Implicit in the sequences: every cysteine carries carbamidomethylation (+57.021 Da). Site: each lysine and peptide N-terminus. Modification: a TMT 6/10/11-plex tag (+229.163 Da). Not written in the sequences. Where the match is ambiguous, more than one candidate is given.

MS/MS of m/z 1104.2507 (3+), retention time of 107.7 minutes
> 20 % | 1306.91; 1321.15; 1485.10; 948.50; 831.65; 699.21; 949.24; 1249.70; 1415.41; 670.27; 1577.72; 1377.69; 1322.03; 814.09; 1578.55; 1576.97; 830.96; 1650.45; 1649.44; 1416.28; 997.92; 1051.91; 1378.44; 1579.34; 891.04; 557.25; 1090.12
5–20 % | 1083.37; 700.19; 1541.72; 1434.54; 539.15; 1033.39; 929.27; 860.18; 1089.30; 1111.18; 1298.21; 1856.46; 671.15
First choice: ITILPQQYLRPVEDVATSQDDCYK (prob. 99%)
Chemical formula: C141[13C]8H238N34[15N]2O46S; Share of listed intensity explained: 54%; Cleavages seen: 11 of 23; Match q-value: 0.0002; Source protein: Beta-secretase 1 (Bace1, P56818); Location: 359-382; Observed mass: 3309.730 Da
Labelled peaks: 539.15 y2; 699.21 y3; 814.09 y4; 929.27 y5; 1415.41 y10; 1321.15 y20++; 1377.69 y21++; 1434.54 y22++; 1485.10 y23++; 557.25 b3; 670.27 b4; 891.04 b13++; 948.50 b14++; 1033.39 b16++; 1306.91 b21++; 671.15 b4 isotope; 700.19 y3 isotope; 1416.28 y10 isotope

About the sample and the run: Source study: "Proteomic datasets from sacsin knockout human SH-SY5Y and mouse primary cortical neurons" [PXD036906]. Sample species: Mus musculus. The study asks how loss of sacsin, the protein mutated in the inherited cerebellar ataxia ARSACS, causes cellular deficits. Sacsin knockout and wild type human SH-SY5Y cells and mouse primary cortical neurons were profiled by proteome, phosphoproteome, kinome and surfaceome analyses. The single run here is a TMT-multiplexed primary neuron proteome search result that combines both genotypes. The peptides result from digestion with trypsin. Fragmentation mode: CID. Fragments were measured at unit resolution, so match them within 0.5 m/z.